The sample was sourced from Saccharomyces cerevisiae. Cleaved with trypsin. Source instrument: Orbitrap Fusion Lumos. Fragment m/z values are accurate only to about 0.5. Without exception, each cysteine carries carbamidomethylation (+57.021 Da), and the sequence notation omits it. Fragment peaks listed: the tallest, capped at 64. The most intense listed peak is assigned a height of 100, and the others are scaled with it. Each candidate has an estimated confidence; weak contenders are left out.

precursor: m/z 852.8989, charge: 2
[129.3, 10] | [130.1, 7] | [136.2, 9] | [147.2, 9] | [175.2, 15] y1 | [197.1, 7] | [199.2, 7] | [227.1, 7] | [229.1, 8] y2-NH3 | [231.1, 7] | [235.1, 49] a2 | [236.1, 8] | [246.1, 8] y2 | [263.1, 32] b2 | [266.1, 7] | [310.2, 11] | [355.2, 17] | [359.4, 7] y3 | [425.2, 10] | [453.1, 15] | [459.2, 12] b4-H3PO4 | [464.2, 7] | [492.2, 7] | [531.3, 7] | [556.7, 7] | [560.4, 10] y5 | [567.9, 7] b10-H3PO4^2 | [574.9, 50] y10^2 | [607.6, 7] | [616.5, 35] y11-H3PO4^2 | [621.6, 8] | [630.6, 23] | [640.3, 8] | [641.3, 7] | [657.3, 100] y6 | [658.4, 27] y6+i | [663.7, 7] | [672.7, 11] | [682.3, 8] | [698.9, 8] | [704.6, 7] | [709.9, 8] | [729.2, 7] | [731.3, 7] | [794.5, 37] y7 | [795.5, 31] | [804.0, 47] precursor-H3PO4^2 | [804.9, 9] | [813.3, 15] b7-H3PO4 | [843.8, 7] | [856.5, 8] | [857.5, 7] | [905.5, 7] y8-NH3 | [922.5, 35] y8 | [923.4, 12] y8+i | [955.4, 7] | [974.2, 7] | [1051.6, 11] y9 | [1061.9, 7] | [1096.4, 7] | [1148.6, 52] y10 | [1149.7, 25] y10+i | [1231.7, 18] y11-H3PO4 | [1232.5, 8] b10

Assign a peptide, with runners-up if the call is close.
DFLT[+79.9663]PEQHPSNIAR (secure, 99%)